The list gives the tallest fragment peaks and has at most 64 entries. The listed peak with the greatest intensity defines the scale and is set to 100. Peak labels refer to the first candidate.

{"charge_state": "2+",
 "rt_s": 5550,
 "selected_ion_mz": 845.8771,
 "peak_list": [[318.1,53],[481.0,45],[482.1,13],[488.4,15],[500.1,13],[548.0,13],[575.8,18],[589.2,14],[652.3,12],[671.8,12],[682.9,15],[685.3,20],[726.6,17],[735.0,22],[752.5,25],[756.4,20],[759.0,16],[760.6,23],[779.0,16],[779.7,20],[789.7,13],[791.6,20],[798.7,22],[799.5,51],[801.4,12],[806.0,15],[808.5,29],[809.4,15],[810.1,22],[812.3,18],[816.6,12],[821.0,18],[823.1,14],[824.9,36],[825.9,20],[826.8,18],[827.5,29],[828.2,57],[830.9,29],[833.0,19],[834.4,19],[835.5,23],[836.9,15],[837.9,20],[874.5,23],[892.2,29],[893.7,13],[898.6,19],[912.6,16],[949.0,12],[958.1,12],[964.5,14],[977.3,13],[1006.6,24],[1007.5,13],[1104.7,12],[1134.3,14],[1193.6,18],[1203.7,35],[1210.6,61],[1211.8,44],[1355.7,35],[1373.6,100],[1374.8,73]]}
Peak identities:
318.1: y3
481.0: y4
482.1: y4 isotope
488.4: b5
685.3: y6
799.5: y7
836.9: precursor-H2O^2+
874.5: b8-H2O
912.6: y8
1006.6: b9
1007.5: b9 isotope
1193.6: b11-NH3
1203.7: y10
1210.6: b11
1211.8: b11 isotope
1355.7: b12-H2O
1373.6: b12
Suggested sequence: SVSLTC[+57.0215]MINGFYPSD
Certainty: 85%
Runners-up: another sequence or form, probability 15%
Modified residues: carbamidomethylation on C6 | Elemental formula: C73H111N17O25S2 | Precursor error: +1.1 ppm | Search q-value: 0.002 | Cleavage: one end was not made by the enzyme | Order not fixed by the main ion series: S1-T5, C6-M7, G10-F11, P13-D15

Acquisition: Sample from Mus musculus. Conditions of this sample: material: brain cortex; time: embryonic day 18. Proteins were proteolysed with trypsin. Mass spectrometer: Orbitrap Exploris 480. Fragmentation method: CID. Fragment m/z values are accurate only to about 0.5.